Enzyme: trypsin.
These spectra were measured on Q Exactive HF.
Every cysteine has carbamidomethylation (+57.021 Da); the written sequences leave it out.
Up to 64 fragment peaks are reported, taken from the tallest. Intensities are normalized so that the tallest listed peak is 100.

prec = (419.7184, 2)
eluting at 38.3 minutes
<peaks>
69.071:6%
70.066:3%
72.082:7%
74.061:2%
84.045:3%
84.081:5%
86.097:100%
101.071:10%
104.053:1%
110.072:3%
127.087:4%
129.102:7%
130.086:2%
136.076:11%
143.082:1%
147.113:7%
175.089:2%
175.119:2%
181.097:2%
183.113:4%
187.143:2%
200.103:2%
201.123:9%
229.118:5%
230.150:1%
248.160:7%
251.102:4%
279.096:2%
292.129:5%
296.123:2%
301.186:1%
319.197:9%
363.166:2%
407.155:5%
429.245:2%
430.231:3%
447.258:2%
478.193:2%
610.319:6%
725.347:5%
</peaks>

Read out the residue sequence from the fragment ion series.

The precursor's neutral mass is 837.422 Da, given m/z 419.7184 and charge 2+.

Here is the y series, read from the C-terminus and starting from water plus a proton (19.018):
y1 147.113: +128.095 = K
y2 248.160: +101.047 = T
y3 319.197: +71.037 = A
y4 447.258: +128.061 = Q
y5 610.319: +163.061 = Y
y6 725.347: +115.028 = D
Going from the last y ion to the whole peptide (MH+): 113.08 = L/I

Peptide match IDYQATK; calc. mass 837.423 Da. The masses do not tell L from I, so that choice is not read from the ladders.

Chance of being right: 99%
Peak annotations:
mz,ion
74.06,imm T
84.05,imm Q-NH3
84.08,imm K-NH3
86.10,imm L/I
101.07,imm Q
129.10,y1-H2O+
130.09,y1-NH3+
136.08,imm Y
147.11,y1+
200.10,internal QA
201.12,a2+
229.12,b2+
230.15,y2-H2O+
248.16,y2+
251.10,internal DY-CO
279.10,internal DY
292.13,internal YQ
301.19,y3-H2O+
319.20,y3+
363.17,internal YQA
407.16,internal DYQ
429.25,y4-H2O+
430.23,y4-NH3+
447.26,y4+
478.19,internal DYQA
610.32,y5+
725.35,y6+